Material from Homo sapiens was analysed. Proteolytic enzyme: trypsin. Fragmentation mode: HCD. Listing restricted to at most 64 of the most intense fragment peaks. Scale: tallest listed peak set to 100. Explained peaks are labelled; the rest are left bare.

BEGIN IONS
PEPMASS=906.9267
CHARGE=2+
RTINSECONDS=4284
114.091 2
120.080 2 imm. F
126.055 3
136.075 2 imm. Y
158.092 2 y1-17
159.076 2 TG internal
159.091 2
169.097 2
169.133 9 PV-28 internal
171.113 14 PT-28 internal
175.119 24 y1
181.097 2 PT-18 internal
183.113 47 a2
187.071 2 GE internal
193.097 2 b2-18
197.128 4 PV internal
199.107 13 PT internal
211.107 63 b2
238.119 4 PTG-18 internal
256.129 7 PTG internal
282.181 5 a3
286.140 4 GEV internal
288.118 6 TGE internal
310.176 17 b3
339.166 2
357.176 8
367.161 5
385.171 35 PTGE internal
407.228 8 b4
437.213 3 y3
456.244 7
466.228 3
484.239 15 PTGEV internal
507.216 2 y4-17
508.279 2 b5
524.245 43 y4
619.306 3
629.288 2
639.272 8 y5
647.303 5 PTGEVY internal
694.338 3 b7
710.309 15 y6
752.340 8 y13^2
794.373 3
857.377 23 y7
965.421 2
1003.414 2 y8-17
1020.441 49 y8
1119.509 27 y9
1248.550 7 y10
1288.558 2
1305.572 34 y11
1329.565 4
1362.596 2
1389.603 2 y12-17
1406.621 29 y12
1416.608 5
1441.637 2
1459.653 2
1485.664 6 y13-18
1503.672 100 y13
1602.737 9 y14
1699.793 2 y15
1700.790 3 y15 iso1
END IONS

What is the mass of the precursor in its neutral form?
1811.839 Da = 2 × (m/z − 1.00728).

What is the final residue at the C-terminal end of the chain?
Residue: arginine (R).

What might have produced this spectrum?
#1 (+42.01)-APVPTGEVYFADSFDR [99%]